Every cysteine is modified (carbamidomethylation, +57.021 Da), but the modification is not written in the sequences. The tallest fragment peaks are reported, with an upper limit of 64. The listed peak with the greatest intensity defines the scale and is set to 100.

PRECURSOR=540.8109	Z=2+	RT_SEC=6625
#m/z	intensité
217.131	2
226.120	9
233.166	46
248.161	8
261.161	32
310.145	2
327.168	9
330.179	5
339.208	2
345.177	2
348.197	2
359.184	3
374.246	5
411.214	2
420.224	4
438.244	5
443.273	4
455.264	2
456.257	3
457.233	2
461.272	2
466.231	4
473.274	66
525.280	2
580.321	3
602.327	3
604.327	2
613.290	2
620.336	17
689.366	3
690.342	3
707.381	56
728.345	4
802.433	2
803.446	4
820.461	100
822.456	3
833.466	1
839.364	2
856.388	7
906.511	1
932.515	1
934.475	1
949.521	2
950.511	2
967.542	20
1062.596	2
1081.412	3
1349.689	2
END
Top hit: LFLSFPQTK (confident, 99%)
Mods: none | Calculated mass: 1079.6015 Da | Error: +5.3 ppm | Share of listed intensity explained: 85% | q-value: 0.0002 | Order not fixed by the main ion series: P6-Q7, T8-K9
What each peak is:
248.161 → y2
473.274 → y4
620.336 → y5
707.381 → y6
820.461 → y7
967.542 → y8
261.161 → b2
374.246 → b3
461.272 → b4
833.466 → b7
455.264 → y4-H2O
602.327 → y5-H2O
689.366 → y6-H2O
690.342 → y6-NH3
802.433 → y7-H2O
803.446 → y7-NH3
949.521 → y8-H2O
950.511 → y8-NH3
443.273 → b4-H2O
233.166 → a2
226.120 → internal-PQ
327.168 → internal-PQT

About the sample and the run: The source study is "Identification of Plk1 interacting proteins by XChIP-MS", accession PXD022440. The sample was obtained from Xenopus laevis. Experimental condition: material: chromatin immunoprecipitate from sperm nuclei replicated in egg extract; extract: formaldehyde cross-linked chromatin immunoprecipitation, in-gel tryptic digest. Peptides were produced with trypsin as the protease. What were the spectra measured on? TripleTOF 4600.